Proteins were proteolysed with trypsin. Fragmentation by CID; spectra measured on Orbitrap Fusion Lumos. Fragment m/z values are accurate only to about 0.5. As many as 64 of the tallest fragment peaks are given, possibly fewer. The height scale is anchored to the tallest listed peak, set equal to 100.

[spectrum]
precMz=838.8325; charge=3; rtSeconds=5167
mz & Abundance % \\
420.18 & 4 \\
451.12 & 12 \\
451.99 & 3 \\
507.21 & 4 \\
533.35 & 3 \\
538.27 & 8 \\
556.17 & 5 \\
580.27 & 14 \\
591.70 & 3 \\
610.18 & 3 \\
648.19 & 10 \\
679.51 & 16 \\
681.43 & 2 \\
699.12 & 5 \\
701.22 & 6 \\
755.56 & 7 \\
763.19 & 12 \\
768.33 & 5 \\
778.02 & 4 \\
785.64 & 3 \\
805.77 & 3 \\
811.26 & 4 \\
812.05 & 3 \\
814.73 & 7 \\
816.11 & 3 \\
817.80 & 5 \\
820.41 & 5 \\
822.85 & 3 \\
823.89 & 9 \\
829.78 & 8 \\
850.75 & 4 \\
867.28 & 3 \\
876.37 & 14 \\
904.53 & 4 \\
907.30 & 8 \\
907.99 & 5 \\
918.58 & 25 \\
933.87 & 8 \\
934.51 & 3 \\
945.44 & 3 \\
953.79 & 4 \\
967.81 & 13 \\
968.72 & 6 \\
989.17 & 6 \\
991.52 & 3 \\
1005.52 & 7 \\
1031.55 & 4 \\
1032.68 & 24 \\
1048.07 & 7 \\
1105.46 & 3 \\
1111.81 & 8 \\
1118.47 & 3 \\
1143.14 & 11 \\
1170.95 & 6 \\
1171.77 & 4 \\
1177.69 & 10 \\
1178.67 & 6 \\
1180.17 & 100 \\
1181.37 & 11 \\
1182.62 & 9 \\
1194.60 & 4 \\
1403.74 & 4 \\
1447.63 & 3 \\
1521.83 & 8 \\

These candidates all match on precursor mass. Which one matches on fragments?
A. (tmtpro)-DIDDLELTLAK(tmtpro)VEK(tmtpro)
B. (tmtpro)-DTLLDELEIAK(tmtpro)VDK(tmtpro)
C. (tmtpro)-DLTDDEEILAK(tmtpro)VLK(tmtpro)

Candidate A: (tmtpro)-DIDDLELTLAK(tmtpro)VEK(tmtpro). Matching b and y ions: 24 for A, 5 for B and 7 for C.

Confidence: 99%
Fragment assignments: 451.12 is y1 +K(tmtpro); 580.27 is y2 +E; 679.51 is y3 +V; 1111.81 is y4 +K(tmtpro); 1182.62 is y5 +A; 755.56 is y8²⁺ +LTL; 933.87 is y11²⁺ +DLE; 991.52 is y12²⁺ +D; 1048.07 is y13²⁺ +I; 420.18 is b1 +(tmtpro)-D; 533.35 is b2 +I; 648.19 is b3 +D; 763.19 is b4 +D; 876.37 is b5 +L; 1005.52 is b6 +E; 1118.47 is b7 +L; 1403.74 is b10 +TLA; 918.58 is b11²⁺ +K(tmtpro); 967.81 is b12²⁺ +V; 1032.68 is b13²⁺ +E; 451.99 is y1 isotope